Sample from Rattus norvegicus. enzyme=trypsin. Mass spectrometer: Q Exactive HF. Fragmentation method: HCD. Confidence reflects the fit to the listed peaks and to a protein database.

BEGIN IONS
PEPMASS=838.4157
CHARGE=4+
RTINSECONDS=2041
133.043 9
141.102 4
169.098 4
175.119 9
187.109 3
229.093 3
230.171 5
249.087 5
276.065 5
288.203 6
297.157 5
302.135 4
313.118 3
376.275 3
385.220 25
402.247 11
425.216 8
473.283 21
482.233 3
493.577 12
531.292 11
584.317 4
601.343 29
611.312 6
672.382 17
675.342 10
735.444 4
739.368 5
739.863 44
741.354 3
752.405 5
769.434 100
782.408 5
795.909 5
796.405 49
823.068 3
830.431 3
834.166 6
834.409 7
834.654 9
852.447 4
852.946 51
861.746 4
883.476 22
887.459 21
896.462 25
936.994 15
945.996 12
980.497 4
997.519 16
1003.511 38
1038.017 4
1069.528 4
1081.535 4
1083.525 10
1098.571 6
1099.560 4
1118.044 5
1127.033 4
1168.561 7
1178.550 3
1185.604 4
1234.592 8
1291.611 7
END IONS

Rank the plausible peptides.
(tmt)-GQC(cam)EK(tmt)C(cam)QEILSVDC(cam)STNNPAQANLR, very strong, 99%

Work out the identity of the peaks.
133.043 = imm C(cam), 141.102 = internal PA-28, 169.098 = internal PA, 175.119 = y1, 187.109 = internal SV, 229.093 = internal NN, 230.171 = cleaved tag, 276.065 = internal DC(cam), 288.203 = y2, 297.157 = internal PAQ, 302.135 = internal SVD, 385.220 = y7^2, 402.247 = y3, 473.283 = y4, 482.233 = internal PAQAN, 531.292 = b5^2, 584.317 = y5-17, 601.343 = y5, 611.312 = b6^2, 672.382 = y6, 675.342 = b7^2, 739.863 = b8^2, 752.405 = y7-17, 769.434 = y7, 796.405 = b9^2, 834.166 = parent-17^4, 834.409 = parent-17^4 iso1, 834.654 = parent-17^4 iso2, 852.946 = b10^2, 883.476 = y8, 887.459 = b11-18^2, 896.462 = b11^2, 936.994 = b12-18^2, 945.996 = b12^2, 980.497 = y9-17, 997.519 = y9, 1003.511 = b13^2, 1081.535 = y10-17, 1083.525 = b14^2, 1098.571 = y10, 1118.044 = b15-18^2, 1127.033 = b15^2, 1185.604 = y11, 1234.592 = b17^2, 1291.611 = b18^2

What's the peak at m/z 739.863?
The ion b8^2 gives the peak at m/z 739.863; it corresponds to the first 8 residues (GQCEKCQE), charge 2+.